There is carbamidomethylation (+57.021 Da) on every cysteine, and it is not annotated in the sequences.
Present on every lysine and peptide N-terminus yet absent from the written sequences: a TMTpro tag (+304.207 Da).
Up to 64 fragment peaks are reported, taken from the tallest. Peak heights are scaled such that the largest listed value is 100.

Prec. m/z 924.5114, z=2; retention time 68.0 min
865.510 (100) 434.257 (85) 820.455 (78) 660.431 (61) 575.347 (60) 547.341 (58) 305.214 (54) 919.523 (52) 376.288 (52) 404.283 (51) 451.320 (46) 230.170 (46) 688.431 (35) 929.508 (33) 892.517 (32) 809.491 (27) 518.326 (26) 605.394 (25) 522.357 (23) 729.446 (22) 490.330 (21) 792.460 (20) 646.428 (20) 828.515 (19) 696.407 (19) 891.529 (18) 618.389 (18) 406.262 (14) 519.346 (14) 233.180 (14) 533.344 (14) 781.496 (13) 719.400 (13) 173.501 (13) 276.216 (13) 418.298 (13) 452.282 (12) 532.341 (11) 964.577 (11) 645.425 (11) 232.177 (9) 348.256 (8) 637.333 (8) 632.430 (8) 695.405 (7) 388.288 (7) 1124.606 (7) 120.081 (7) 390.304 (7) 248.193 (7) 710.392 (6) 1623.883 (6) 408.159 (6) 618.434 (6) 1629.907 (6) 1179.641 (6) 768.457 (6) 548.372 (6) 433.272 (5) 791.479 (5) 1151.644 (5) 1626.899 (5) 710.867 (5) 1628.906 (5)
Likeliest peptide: ELICVPYM(ox)AK
ID confidence: low
Not ruled out: EIICVPYM(ox)AK, low
I/L variants: identical fragment masses.
Measured neutral mass: 1847.008 Da
Peak assignments for the leading candidate: 865.510 (y5-CH4SO); 434.257 (b1); 820.455 (b4); 660.431 (b3); 547.341 (b2); 305.214 (tag ion); 919.523 (b5); 451.320 (y1); 929.508 (y5); 892.517 (p-CH4SO++); 605.394 (y3-CH4SO); 522.357 (y2); 792.460 (a4); 891.529 (a5); 406.262 (a1); 519.346 (a2); 964.577 (y6-CH4SO); 632.430 (a3); 1124.606 (y7-CH4SO); 408.159 (PYM(ox) internal); 1179.641 (b7); 768.457 (y4-CH4SO); 1151.644 (a7)

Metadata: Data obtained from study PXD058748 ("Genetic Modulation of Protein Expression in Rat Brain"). Sample species: Rattus norvegicus. The sample: material: whole brain. Proteolysis: trypsin. Mass spectrometer Orbitrap Fusion, fragmentation HCD.